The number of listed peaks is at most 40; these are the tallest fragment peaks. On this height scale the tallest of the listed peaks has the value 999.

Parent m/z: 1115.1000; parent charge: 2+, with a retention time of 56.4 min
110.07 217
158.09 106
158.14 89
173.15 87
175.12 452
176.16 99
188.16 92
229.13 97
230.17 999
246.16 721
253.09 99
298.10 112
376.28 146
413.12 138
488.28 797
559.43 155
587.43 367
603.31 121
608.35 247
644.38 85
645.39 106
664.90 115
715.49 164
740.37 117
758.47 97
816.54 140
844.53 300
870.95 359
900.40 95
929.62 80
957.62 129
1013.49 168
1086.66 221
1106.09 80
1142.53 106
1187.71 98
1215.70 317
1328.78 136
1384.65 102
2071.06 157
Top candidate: (tmt)-K(tmt)QELEEIC(cam)HDLEAR selected as M+1
Certainty: 90%
Calculated mass: 2227.1673 Da | Bonds covered: 12 of 13 | Residues the ladder does not order: L11-E12
Assigned peaks:
m/z 110.07: immonium H
m/z 158.09: y1-NH3
m/z 175.12: y1
m/z 229.13: y2-NH3
m/z 230.17: intact tag
m/z 246.16: y2
m/z 253.09: HD internal
m/z 298.10: C(cam)H internal
m/z 413.12: C(cam)HD internal
m/z 488.28: y4
m/z 559.43: a1
m/z 587.43: b1
m/z 603.31: y5
m/z 664.90: b7++
m/z 715.49: b2
m/z 740.37: y6
m/z 816.54: a3
m/z 844.53: b3
m/z 870.95: b10++
m/z 900.40: y7
m/z 929.62: a4
m/z 957.62: b4
m/z 1013.49: y8
m/z 1086.66: b5
m/z 1106.09: parent-NH3++
m/z 1142.53: y9
m/z 1187.71: a6
m/z 1215.70: b6
m/z 1328.78: b7
m/z 1384.65: y11

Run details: Origin (species): Mus musculus. The sample: material: skeletal muscle. Peptides were generated by digestion with trypsin. MS instrument: Q Exactive HF.